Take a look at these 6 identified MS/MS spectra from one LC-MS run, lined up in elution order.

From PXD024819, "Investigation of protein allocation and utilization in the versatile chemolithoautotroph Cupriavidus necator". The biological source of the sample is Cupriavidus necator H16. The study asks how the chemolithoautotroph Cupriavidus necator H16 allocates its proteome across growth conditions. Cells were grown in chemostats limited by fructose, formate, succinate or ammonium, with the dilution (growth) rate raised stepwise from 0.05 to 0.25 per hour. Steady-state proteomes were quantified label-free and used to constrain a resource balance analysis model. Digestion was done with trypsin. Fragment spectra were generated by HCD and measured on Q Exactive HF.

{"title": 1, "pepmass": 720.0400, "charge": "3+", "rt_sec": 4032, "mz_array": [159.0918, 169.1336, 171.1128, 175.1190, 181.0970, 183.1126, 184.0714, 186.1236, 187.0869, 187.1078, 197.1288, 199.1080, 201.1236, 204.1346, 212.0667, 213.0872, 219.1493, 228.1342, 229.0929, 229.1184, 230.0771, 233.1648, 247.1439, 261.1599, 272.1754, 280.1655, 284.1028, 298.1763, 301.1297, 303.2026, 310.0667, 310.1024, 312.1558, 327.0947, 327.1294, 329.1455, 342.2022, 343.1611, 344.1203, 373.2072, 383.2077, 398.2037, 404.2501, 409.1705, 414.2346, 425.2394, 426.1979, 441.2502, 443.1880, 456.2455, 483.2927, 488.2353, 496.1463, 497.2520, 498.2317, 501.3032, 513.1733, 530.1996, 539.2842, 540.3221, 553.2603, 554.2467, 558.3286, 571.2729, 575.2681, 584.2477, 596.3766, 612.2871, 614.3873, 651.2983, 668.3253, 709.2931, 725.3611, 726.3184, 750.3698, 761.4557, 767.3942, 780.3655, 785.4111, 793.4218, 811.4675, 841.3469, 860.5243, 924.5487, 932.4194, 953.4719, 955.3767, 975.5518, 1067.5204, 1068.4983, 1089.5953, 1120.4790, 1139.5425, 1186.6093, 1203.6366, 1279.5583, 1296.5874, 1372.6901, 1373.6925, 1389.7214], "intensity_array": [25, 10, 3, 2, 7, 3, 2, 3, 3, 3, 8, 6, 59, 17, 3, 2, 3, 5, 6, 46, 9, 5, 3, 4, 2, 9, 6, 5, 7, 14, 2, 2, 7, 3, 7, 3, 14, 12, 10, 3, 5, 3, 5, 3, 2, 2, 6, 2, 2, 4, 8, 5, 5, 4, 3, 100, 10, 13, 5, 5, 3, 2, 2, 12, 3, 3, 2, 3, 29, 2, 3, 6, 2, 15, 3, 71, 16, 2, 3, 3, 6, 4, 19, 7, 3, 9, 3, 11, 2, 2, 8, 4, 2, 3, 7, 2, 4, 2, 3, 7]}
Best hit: DLINDPVWNNDVFLPTVGK with an M+2 precursor (confidence 99%)
Fragment matches:
159.0918,W immonium
169.1336,internal-PV-28
171.1128,internal-PT-28
181.0970,internal-PT-18
186.1236,y2-18
187.1078,y2-17
197.1288,internal-PV
199.1080,internal-PT
201.1236,a2
204.1346,y2
213.0872,internal-DP
219.1493,internal-VF-28
228.1342,internal-IN
229.0929,internal-NN
229.1184,b2
230.0771,internal-ND
233.1648,internal-FL-28
247.1439,internal-VF
261.1599,internal-FL
280.1655,internal-PTV-18
298.1763,internal-PTV
301.1297,internal-WN
303.2026,y3
312.1558,internal-DPV
327.1294,internal-NDP
329.1455,internal-NDV
342.2022,b3
343.1611,internal-IND
344.1203,internal-NND
383.2077,internal-PVW
404.2501,y4
426.1979,internal-NDPV
443.1880,internal-NNDV
456.2455,b4
483.2927,y5-18
497.2520,internal-PVWN
498.2317,internal-DPVW
501.3032,y5
530.1996,internal-WNND
553.2603,b5-18
554.2467,b5-17
571.2729,b5
596.3766,y6-18
614.3873,y6
651.2983,b6-17
668.3253,b6
726.3184,internal-PVWNND
750.3698,b7-17
761.4557,y7
767.3942,b7
793.4218,y14^2
860.5243,y8
953.4719,b8
975.5518,y9
1067.5204,b9
1089.5953,y10
1186.6093,y11-17
1203.6366,y11
1279.5583,b11-17
1296.5874,b11
1372.6901,y12-17
1373.6925,y12-17 isotope
1389.7214,y12

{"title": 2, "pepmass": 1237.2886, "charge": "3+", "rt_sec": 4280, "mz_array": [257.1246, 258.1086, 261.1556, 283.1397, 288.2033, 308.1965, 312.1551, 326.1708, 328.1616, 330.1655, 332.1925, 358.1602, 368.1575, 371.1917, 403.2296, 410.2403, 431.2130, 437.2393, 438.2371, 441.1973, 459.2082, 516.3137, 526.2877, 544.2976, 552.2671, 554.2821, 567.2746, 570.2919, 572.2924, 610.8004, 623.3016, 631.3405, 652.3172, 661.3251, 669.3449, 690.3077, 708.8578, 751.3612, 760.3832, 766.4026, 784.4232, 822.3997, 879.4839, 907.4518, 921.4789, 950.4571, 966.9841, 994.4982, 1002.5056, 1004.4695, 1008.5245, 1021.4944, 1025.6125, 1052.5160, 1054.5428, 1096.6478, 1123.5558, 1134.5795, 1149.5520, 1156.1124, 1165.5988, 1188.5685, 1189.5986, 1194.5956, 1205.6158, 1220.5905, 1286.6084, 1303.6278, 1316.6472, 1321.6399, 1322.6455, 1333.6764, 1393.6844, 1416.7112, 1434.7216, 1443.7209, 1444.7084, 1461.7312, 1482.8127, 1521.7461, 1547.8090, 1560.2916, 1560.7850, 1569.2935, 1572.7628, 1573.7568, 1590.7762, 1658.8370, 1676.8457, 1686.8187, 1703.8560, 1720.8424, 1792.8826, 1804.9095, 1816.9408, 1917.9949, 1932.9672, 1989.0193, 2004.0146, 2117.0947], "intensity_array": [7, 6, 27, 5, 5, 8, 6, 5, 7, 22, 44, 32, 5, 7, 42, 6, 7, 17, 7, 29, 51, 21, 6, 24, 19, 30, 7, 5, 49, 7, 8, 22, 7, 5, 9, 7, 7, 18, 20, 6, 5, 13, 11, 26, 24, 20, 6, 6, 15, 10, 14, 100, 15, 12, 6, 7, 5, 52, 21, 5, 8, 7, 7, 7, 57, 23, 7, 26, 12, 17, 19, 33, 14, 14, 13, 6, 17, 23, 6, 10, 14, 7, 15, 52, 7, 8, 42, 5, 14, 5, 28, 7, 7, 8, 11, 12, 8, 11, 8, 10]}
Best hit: TLDELPPLEDAQAQAQATLLEQQAINFEDLAANK with an M+1 precursor (confidence 98%)
Fragment matches:
257.1246,internal-QQ
258.1086,internal-EQ
261.1556,y2
308.1965,internal-LPP
312.1551,b3-18
328.1616,internal-QAQ
330.1655,b3
332.1925,y3
358.1602,internal-LDE
371.1917,internal-LEQ
403.2296,y4
431.2130,a4
437.2393,internal-ELPP
441.1973,b4-18
459.2082,b4
516.3137,y5
544.2976,a5
552.2671,internal-PPLED
554.2821,b5-18
572.2924,b5
623.3016,internal-PPLEDA
631.3405,y6
669.3449,b6
760.3832,y7
766.4026,b7
879.4839,b8
907.4518,y8
1004.4695,y9-17
1008.5245,b9
1021.4944,y9
1123.5558,b10
1134.5795,y10
1194.5956,b11
1205.6158,y11
1316.6472,y12-17
1322.6455,b12
1333.6764,y12
1393.6844,b13
1443.7209,y13-18
1444.7084,y13-17
1461.7312,y13
1521.7461,b14
1560.2916,y29-18^2
1560.7850,y29-17^2
1569.2935,y29^2
1572.7628,y14-18
1573.7568,y14-17
1590.7762,y14
1686.8187,y15-17
1703.8560,y15
1720.8424,b16
1816.9408,y16
1917.9949,y17
1989.0193,y18
2117.0947,y19

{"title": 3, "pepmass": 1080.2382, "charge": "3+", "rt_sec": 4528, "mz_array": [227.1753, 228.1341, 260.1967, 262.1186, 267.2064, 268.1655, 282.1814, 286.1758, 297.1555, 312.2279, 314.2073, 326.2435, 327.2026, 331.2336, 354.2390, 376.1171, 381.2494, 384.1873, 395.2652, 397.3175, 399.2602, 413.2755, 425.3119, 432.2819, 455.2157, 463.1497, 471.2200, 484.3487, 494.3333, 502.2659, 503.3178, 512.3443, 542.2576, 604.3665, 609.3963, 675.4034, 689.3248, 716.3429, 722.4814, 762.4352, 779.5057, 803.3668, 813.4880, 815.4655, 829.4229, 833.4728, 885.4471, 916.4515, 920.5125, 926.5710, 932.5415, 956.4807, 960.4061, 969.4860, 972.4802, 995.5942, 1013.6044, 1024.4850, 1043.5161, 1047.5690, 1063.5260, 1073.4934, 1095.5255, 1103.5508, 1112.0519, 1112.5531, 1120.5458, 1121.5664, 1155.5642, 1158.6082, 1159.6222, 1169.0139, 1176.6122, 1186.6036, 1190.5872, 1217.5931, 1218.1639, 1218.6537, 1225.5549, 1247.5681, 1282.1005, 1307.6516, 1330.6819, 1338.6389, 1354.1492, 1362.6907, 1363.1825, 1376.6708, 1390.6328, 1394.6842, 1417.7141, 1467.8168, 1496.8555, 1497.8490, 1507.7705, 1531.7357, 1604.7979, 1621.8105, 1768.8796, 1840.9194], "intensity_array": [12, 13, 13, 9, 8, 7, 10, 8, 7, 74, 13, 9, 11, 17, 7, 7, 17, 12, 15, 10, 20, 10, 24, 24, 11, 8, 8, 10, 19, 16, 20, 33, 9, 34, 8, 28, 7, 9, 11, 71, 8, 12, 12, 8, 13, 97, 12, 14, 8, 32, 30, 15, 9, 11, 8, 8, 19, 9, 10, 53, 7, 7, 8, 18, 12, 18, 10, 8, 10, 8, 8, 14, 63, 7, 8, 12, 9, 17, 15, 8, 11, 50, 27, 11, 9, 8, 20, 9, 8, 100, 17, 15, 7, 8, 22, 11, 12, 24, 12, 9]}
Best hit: VVLLSPLGFSPTGQAFNLSMEDVASATATALK with an M+3 precursor (confidence 99%)
Fragment matches:
227.1753,internal-LL
228.1341,internal-NL
260.1967,y2
262.1186,internal-FN
268.1655,internal-PLG
286.1758,internal-TAL
312.2279,b3
314.2073,y3-17
326.2435,internal-VLL
331.2336,y3
376.1171,internal-MED
384.1873,internal-PTGQ
397.3175,a4
413.2755,internal-VLLS
425.3119,b4
432.2819,y4
463.1497,internal-SMED
484.3487,a5
494.3333,b5-18
502.2659,internal-PLGFS
503.3178,y5
512.3443,b5
604.3665,y6
609.3963,b6
675.4034,y7
722.4814,b7
762.4352,y8
779.5057,b8
815.4655,y9-18
833.4728,y9
926.5710,b9
932.5415,y10
995.5942,b10-18
1013.6044,b10
1047.5690,y11
1063.5260,y21^2
1112.0519,y22^2
1112.5531,y22^2 isotope
1155.5642,y23^2
1158.6082,y12-18
1176.6122,y12
1307.6516,y13
1362.6907,y27^2
1363.1825,y27^2 isotope
1376.6708,y14-18
1394.6842,y14
1467.8168,b15
1507.7705,y15
1604.7979,y16-17
1621.8105,y16
1768.8796,y17

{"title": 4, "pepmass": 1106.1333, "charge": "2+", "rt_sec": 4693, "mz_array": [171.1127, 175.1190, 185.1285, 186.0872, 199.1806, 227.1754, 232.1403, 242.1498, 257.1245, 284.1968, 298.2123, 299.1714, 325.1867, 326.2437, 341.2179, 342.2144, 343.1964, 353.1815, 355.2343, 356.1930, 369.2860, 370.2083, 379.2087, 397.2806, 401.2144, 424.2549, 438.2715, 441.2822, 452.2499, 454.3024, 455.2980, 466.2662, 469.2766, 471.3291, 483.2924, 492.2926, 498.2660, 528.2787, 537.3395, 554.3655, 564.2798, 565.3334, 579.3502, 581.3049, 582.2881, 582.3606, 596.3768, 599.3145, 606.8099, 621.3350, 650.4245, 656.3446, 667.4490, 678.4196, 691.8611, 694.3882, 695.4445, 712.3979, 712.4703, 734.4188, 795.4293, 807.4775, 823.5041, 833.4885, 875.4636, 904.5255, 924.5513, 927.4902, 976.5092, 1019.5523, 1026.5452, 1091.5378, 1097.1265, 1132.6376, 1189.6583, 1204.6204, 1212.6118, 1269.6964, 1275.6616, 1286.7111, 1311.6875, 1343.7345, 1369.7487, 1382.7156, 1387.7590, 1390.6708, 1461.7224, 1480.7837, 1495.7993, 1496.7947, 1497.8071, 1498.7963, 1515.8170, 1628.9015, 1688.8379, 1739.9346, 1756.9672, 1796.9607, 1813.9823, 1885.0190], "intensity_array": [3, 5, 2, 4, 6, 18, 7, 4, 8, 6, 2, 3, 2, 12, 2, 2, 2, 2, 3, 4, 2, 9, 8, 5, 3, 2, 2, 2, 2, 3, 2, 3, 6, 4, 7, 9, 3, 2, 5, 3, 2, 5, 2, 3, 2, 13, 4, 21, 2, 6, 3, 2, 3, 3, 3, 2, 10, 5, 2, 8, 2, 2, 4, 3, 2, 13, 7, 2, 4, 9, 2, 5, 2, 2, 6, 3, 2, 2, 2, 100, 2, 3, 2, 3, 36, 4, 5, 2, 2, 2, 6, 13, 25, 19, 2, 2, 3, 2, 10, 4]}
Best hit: LLVAGQLQTPGIDAVLELFGR with an M+1 precursor (confidence 99%)
Fragment matches:
171.1127,internal-VA
175.1190,y1
186.0872,internal-GQ
199.1806,a2
227.1754,b2
232.1403,y2
242.1498,internal-QL
257.1245,internal-AGQ
284.1968,internal-LVA
299.1714,internal-GQL
325.1867,internal-LQT-18
326.2437,b3
341.2179,internal-LVAG
343.1964,internal-LQT
356.1930,internal-VAGQ
369.2860,a4
370.2083,internal-QLQ
379.2087,y3
397.2806,b4
454.3024,b5
492.2926,y4
554.3655,a6
565.3334,b6-17
582.3606,b6
621.3350,y5
667.4490,a7
678.4196,b7-17
694.3882,y13^2
695.4445,b7
734.4188,y6
823.5041,b8
833.4885,y7
904.5255,y8
924.5513,b9
1019.5523,y9
1097.1265,precursor-17^2
1132.6376,y10
1189.6583,y11
1286.7111,y12
1369.7487,y13-18
1387.7590,y13
1497.8071,y14-18
1498.7963,y14-17
1515.8170,y14
1628.9015,y15
1739.9346,y16-17
1756.9672,y16
1796.9607,y17-17
1813.9823,y17
1885.0190,y18

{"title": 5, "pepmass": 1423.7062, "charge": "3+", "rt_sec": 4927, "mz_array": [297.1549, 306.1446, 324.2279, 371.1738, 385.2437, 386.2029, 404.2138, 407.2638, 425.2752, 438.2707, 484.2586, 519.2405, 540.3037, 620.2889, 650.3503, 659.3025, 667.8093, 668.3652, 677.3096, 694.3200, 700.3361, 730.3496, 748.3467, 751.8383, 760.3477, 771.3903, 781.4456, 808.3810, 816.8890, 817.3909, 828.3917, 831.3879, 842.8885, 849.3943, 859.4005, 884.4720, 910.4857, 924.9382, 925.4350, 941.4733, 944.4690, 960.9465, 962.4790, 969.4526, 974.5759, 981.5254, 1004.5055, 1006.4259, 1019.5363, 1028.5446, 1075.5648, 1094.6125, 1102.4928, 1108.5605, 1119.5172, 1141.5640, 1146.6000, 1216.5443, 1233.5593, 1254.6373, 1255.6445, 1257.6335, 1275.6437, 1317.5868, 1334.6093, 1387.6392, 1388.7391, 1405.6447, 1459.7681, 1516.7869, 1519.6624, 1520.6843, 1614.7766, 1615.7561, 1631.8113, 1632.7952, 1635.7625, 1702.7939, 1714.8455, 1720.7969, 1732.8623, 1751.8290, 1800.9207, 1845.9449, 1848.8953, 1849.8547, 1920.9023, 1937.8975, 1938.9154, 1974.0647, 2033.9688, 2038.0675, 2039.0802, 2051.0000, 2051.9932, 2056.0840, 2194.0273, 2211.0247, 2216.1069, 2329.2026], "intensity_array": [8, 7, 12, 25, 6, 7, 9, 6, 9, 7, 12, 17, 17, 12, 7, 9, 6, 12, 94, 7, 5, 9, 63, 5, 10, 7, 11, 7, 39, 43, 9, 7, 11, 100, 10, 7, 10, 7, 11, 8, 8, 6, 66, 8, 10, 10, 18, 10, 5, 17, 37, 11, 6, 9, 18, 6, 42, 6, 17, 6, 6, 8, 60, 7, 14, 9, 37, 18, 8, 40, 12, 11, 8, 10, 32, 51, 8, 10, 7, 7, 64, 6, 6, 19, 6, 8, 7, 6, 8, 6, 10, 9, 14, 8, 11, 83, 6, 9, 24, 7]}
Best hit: LVATAC(+57.02)NEM(+15.99)LNTANLSFALC(+57.02)PLLTDGAIEALLTAGTDEQK with an M+3 precursor (confidence 99%)
Fragment matches:
306.1446,internal-SFA
324.2279,internal-PLL
371.1738,internal-LC(+57.02)P
385.2437,b4
386.2029,y3-18
404.2138,y3
425.2752,internal-PLLT
438.2707,b5-18
484.2586,internal-LC(+57.02)PL
519.2405,y4
540.3037,internal-PLLTD
620.2889,y5
659.3025,y6-18
677.3096,y6
730.3496,b7
748.3467,y7
831.3879,y8-18
849.3943,y8
859.4005,b8
944.4690,y9-18
962.4790,y9
1006.4259,b9
1019.5363,y20-18^2
1028.5446,y20^2
1075.5648,y10
1102.4928,b10-17
1108.5605,y21^2
1119.5172,b10
1146.6000,y11
1216.5443,b11-17
1233.5593,b11
1257.6335,y12-18
1275.6437,y12
1317.5868,b12-17
1334.6093,b12
1387.6392,b13-18
1388.7391,y13
1405.6447,b13
1459.7681,y14
1516.7869,y15
1615.7561,b15-17
1631.8113,y16
1714.8455,y17-18
1732.8623,y17
1845.9449,y18
1849.8547,b17-17
1937.8975,b18
1938.9154,b18 isotope
2033.9688,b19-17
2038.0675,y20-18
2039.0802,y20-18 isotope
2051.0000,b19
2051.9932,b19 isotope
2056.0840,y20
2211.0247,b20
2216.1069,y21
2329.2026,y22

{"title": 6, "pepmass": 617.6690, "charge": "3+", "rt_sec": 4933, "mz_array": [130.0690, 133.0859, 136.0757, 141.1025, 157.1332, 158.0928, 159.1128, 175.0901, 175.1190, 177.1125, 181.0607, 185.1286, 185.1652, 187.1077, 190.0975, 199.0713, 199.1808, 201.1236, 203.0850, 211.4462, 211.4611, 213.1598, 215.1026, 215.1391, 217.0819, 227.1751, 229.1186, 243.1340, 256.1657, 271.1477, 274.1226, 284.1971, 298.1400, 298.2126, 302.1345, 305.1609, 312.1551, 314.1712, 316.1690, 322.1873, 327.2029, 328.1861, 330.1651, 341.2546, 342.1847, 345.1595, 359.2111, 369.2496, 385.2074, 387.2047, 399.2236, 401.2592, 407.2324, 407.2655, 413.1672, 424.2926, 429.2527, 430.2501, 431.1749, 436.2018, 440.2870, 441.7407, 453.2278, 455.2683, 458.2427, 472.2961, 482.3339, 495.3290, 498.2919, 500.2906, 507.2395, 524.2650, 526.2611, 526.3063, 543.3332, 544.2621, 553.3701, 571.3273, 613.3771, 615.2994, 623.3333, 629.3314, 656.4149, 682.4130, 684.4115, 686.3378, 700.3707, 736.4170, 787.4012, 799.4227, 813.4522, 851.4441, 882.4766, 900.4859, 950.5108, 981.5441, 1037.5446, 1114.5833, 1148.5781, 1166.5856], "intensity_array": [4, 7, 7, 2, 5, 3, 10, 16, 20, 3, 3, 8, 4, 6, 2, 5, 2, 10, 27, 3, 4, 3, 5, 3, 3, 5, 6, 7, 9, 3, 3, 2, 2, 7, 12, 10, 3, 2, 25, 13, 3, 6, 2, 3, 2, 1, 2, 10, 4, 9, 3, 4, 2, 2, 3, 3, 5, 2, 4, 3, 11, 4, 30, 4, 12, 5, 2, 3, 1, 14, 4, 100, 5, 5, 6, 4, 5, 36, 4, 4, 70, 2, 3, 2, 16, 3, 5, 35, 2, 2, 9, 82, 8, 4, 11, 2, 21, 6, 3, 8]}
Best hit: MALLAALESVDLVAMFR with an M+1 precursor (confidence 99%)
Fragment matches:
157.1332,internal-AL-28
158.0928,y1-17
159.1128,internal-SV-28
175.0901,a2
175.1190,y1
185.1286,internal-AL
185.1652,internal-LV-28
187.1077,internal-SV
199.0713,internal-ES-18
199.1808,internal-LL-28
201.1236,internal-DL-28
203.0850,b2
213.1598,internal-LV
215.1026,internal-VD
215.1391,internal-LE-28
217.0819,internal-ES
227.1751,internal-LL
229.1186,internal-DL
243.1340,internal-LE
256.1657,internal-LAA
284.1971,internal-LVA
298.2126,internal-ALL
302.1345,internal-SVD
305.1609,y2-17
312.1551,internal-LES-18
314.1712,internal-ALE
316.1690,b3
322.1873,y2
328.1861,internal-VDL
330.1651,internal-LES
369.2496,internal-ALLA
385.2074,internal-AALE
399.2236,internal-DLVA
401.2592,a4
429.2527,b4
431.1749,internal-ESVD
436.2018,y3-17
453.2278,y3
472.2961,a5
500.2906,b5
507.2395,y4-17
524.2650,y4
543.3332,a6
571.3273,b6
623.3333,y5
656.4149,a7
684.4115,b7
736.4170,y6
813.4522,b8
851.4441,y7
882.4766,b9-18
900.4859,b9
950.5108,y8
981.5441,b10-18
1037.5446,y9
1114.5833,b11
1148.5781,y10-18
1166.5856,y10